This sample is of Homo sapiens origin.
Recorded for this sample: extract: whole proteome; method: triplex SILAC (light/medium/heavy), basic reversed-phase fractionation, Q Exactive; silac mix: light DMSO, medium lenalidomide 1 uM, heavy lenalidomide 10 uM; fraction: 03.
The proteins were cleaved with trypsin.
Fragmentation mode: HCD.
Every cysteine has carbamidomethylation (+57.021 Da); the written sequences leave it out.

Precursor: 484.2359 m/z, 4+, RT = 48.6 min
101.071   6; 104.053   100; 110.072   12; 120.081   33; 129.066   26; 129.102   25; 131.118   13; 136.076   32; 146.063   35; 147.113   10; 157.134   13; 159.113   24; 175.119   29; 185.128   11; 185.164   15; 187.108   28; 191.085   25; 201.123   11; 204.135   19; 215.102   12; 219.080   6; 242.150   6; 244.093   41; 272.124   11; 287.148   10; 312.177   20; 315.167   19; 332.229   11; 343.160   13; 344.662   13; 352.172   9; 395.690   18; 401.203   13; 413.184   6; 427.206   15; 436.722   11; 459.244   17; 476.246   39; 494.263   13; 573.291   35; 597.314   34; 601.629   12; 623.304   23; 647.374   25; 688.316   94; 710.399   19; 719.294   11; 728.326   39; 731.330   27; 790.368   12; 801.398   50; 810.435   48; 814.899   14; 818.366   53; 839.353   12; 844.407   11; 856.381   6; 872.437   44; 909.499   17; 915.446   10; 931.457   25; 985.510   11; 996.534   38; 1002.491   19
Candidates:
- MSSSERDGVLALDNFHR [0.99]
PTMs: none; Elemental formula: C80H128N26O28S; Monoisotopic mass: 1932.9112 Da; Precursor mass error: +1.7 ppm; Matched intensity: 37%; Source protein: Protein unc-13 homolog D (UNC13D, Q70J99); Location: 571-587; Protein's organism: Homo sapiens
Peaks accounted for: 104.053 -> imm M; 110.072 -> imm H; 120.081 -> imm F; 175.119 -> y(1); 191.085 -> a(2); 219.080 -> b(2); 272.124 -> DGV internal; 287.148 -> y(4) 2+; 312.177 -> y(2); 343.160 -> LDN internal; 344.662 -> y(5) 2+; 401.203 -> y(6) 2+; 436.722 -> y(7) 2+; 459.244 -> y(3); 573.291 -> y(4); 601.629 -> y(16) 3+; 688.316 -> y(5); 801.398 -> y(6); 872.437 -> y(7)